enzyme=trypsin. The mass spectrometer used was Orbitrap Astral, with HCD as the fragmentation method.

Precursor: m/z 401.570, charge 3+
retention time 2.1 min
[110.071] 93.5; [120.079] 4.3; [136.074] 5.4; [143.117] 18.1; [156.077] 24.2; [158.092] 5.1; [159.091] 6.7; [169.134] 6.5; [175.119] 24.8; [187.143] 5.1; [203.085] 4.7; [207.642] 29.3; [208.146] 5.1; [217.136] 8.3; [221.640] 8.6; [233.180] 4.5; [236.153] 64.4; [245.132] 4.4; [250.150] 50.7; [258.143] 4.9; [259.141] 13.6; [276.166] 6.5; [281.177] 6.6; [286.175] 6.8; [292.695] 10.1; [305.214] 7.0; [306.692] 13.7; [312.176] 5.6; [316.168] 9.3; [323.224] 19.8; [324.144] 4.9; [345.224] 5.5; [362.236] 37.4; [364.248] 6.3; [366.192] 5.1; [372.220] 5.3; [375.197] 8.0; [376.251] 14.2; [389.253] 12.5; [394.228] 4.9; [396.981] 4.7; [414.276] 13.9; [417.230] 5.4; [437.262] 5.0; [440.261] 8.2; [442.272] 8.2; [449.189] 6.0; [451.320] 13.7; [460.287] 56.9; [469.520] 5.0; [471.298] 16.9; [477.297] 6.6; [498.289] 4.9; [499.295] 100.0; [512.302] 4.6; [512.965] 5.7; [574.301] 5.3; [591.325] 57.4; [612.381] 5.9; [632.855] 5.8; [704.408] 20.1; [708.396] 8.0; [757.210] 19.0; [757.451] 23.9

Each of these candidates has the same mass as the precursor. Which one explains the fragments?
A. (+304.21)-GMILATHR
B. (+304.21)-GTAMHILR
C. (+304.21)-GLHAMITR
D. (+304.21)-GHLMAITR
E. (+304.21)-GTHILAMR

D, sequence (+304.21)-GHLMAITR.

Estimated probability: 0.99
Ion assignments:
| m/z | ion |
|---|---|
| 175.12 | y1 |
| 276.17 | y2 |
| 389.25 | y3 |
| 460.29 | y4 |
| 591.33 | y5 |
| 704.41 | y6 |
| 362.24 | b1 |
| 499.30 | b2 |
| 250.15 | b2++ |
| 612.38 | b3 |
| 306.69 | b3++ |
| 372.22 | b4++ |
| 158.09 | y1-NH3 |
| 259.14 | y2-NH3 |
| 442.27 | y4-H2O |
| 221.64 | y4-H2O++ |
| 574.30 | y5-NH3 |
| 471.30 | a2 |
| 203.09 | MA internal |
| 217.14 | LM-CO internal |
| 245.13 | LM internal |
| 286.18 | AIT internal |
| 316.17 | LMA internal |
| 110.07 | imm. H |
| 305.21 | cleaved tag |